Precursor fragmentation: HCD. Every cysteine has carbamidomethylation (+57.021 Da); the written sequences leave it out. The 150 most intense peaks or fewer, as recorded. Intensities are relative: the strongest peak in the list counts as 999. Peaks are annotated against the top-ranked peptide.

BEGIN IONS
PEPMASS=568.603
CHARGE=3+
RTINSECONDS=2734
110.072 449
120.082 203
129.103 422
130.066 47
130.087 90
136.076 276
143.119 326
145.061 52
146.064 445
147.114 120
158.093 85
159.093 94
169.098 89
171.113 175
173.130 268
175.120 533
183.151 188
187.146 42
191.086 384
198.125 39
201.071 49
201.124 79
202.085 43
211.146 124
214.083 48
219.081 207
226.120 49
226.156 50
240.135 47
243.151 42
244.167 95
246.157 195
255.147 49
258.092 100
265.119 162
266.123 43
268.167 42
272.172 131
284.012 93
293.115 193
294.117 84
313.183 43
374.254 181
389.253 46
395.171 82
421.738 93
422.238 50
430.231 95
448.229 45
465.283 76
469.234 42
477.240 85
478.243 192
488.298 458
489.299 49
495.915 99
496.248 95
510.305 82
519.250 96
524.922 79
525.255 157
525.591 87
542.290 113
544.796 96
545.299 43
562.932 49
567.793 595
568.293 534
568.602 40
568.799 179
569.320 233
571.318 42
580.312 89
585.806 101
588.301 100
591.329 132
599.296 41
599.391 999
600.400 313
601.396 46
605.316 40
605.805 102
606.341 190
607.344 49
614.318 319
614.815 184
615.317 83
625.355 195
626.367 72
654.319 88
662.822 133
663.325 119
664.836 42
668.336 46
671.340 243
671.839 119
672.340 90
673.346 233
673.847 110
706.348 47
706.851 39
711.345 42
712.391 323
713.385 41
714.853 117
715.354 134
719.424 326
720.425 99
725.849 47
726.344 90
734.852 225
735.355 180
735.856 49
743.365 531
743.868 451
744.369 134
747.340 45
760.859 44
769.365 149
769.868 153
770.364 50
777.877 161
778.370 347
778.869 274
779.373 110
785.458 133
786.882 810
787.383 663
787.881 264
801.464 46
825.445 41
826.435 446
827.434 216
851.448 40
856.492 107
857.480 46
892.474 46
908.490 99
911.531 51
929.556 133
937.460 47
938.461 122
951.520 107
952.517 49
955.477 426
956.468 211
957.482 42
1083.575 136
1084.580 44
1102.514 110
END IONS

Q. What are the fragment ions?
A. 175.120 [y1 +R], 246.157 [y2 +A], 374.254 [y3 +K], 488.298 [y4 +N], 625.355 [y5 +H], 313.183 [y5++], 712.391 [y6 +S], 826.435 [y7 +N], 955.477 [y8 +E], 478.243 [y8++], 1083.575 [y9 +K], 542.290 [y9++], 585.806 [y10++ +S], 614.318 [y11++ +G], 671.340 [y12++ +N], 714.853 [y13++ +S], 743.365 [y14++ +G], 495.915 [y14+++], 786.882 [y15++ +S], 524.922 [y15+++], 219.081 [b2 +MS], 158.093 [y1-NH3], 937.460 [y8-H2O], 469.234 [y8-H2O++], 605.316 [y11-H2O++], 605.805 [y11-NH3++], 662.822 [y12-NH3++], 706.348 [y13-NH3++], 734.852 [y14-NH3++], 777.877 [y15-H2O++], 778.370 [y15-NH3++], 201.071 [b2-H2O], 258.092 [b3-H2O], 191.086 [a2], 562.932 [prec-NH3+++], 568.602 [prec+++], 145.061 [int. SG], 202.085 [int. SN], 110.072 [immonium H], 489.299 [y4 iso1], 496.248 [y14+++ iso1], 614.815 [y11++ iso1], 615.317 [y11++ iso2], 663.325 [y12-NH3++ iso1], 671.839 [y12++ iso1], 672.340 [y12++ iso2], 706.851 [y13-NH3++ iso1], 715.354 [y13++ iso1], 735.355 [y14-NH3++ iso1], 735.856 [y14-NH3++ iso2], 743.868 [y14++ iso1], 744.369 [y14++ iso2], 778.869 [y15-NH3++ iso1], 779.373 [y15-NH3++ iso2], 787.383 [y15++ iso1], 787.881 [y15++ iso2], 827.434 [y7 iso1], 1084.580 [y9 iso1]

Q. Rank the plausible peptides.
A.
  MSGSNGSKENSHNKAR (prob. 99%)